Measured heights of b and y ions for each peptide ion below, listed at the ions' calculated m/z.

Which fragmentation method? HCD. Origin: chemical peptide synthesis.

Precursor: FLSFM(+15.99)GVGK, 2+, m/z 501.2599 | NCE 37
```
147.1128=30.0 "y1"
204.1343=68.3 "y2"
261.1598=41.7 "b2"
303.2027=26.7 "y3"
348.1918=8.3 "b3"
360.2242=76.7 "y4"
507.2596=35.0 "y5"
654.3279=25.0 "y6"
741.3600=100.0 "y7"
854.4440=13.3 "y8"
```

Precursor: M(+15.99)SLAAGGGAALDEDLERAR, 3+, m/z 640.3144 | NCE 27
```
235.0747=18.0 "b2"
266.1535=1.0 "y4^2"
348.1588=22.0 "b3"
419.1959=6.0 "b4"
444.7303=3.0 "y7^2"
490.2330=2.0 "b5"
594.3044=1.0 "y10^2"
629.8229=1.0 "y11^2"
644.3839=3.0 "y5"
658.3337=4.0 "y12^2"
686.8444=11.0 "y13^2"
715.3552=63.0 "y14^2"
750.8737=74.0 "y15^2"
786.3923=100.0 "y16^2"
842.9343=30.0 "y17^2"
886.4503=10.0 "y18^2"
888.4534=3.0 "y7"
```

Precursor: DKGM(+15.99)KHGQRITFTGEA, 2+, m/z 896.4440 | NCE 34
```
244.1292=12.0 "b2"
301.1506=16.0 "b3"
377.1667=11.0 "y4"
448.1860=8.0 "b4"
524.2351=7.0 "y5"
527.7642=5.0 "b9^2"
576.2810=16.0 "b5"
608.8071=11.0 "y11^2"
634.8300=5.0 "b11^2"
672.8546=8.0 "y12^2"
713.3399=4.0 "b6"
758.8881=11.0 "b13^2"
774.8830=10.0 "y14^2"
838.9305=26.0 "y15^2"
851.9201=15.0 "b15^2"
894.4680=16.0 "y8"
1022.5266=10.0 "y9"
1079.5480=100.0 "y10"
1216.6069=90.0 "y11"
1344.7019=17.0 "y12"
```

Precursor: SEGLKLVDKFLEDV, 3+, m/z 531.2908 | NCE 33
```
118.0863=55.4 "y1"
217.0819=100.0 "b2"
233.1132=60.9 "y2"
258.1448=15.2 "b5^2"
274.1034=44.6 "b3"
387.1874=16.3 "b4"
515.2824=23.9 "b5"
559.3162=15.2 "b10^2"
603.3425=70.7 "y10^2"
615.8583=17.4 "b11^2"
628.3665=42.4 "b6"
688.3952=92.4 "y12^2"
737.8930=62.0 "b13^2"
750.4033=33.7 "y6"
752.9165=18.5 "y13^2"
865.4302=31.5 "y7"
964.4986=22.8 "y8"
```

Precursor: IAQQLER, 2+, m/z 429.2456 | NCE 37
```
175.1190=58.0 "y1"
185.1284=17.0 "b2"
304.1616=21.0 "y2"
313.1870=2.0 "b3"
417.2456=31.0 "y3"
441.2456=4.0 "b4"
545.3042=44.0 "y4"
673.3628=55.0 "y5"
744.3999=100.0 "y6"
```

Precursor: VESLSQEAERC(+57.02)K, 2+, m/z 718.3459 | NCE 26
```
147.1128=2.0 "y1"
229.1183=24.0 "b2"
307.1435=3.0 "y2"
316.1503=21.0 "b3"
429.2344=4.0 "b4"
463.2446=16.0 "y3"
504.2324=14.0 "y8^2"
560.7744=11.0 "y9^2"
592.2872=11.0 "y4"
604.2904=100.0 "y10^2"
663.3243=20.0 "y5"
668.8117=29.0 "y11^2"
792.3669=24.0 "y6"
920.4254=20.0 "y7"
1007.4575=59.0 "y8"
1120.5415=5.0 "y9"
1129.5483=9.0 "b10"
1207.5736=24.0 "y10"
```

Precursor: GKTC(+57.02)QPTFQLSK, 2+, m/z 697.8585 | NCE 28
```
147.1128=13.0 "y1"
186.1237=48.0 "b2"
234.1448=35.0 "y2"
287.1714=12.0 "b3"
347.2289=18.0 "y3"
447.2020=10.0 "b4"
460.7184=2.0 "b8^2"
475.2875=10.0 "y4"
524.7477=6.0 "b9^2"
554.7764=4.0 "y9^2"
575.2606=22.0 "b5"
581.2897=4.0 "b10^2"
605.3002=8.0 "y10^2"
622.3559=10.0 "y5"
624.8057=4.0 "b11^2"
669.3477=14.0 "y11^2"
672.3134=4.0 "b6"
723.4036=5.0 "y6"
773.3610=5.0 "b7"
820.4564=100.0 "y7"
920.4294=7.0 "b8"
948.5149=16.0 "y8"
1048.4880=15.0 "b9"
1108.5455=30.0 "y9"
1161.5721=17.0 "b10"
1209.5933=47.0 "y10"
1248.6041=9.0 "b11"
```

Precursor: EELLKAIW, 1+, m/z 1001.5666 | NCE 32
```
259.0925=52.0 "b2"
372.1765=89.0 "b3"
485.2606=24.0 "b4"
517.3133=19.0 "y4"
613.3555=15.0 "b5"
684.3926=100.0 "b6"
797.4767=43.0 "b7"
```